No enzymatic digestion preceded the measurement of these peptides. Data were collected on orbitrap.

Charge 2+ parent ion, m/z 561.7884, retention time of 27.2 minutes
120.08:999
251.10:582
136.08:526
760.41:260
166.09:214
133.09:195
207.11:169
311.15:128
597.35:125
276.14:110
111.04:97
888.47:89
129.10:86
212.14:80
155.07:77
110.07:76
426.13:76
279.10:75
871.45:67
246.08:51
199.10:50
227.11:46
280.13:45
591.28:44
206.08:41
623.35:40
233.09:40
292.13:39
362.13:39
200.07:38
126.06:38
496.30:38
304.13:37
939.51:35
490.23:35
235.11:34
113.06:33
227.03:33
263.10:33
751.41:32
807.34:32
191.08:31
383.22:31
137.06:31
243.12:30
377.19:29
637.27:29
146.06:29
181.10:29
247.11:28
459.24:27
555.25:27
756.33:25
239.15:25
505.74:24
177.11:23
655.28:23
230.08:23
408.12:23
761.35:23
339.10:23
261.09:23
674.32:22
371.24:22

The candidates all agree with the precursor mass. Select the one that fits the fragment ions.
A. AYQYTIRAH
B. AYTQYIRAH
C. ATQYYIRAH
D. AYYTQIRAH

Candidate A.

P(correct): 99%
Identified fragments: {"110.07": "immonium H", "136.08": "immonium Y", "207.11": "a2+", "227.11": "y2+", "235.11": "b2+", "371.24": "int TIR", "383.22": "y3+", "496.30": "y4+", "597.35": "y5+", "760.41": "y6+", "871.45": "y7-NH3+", "888.47": "y7+"}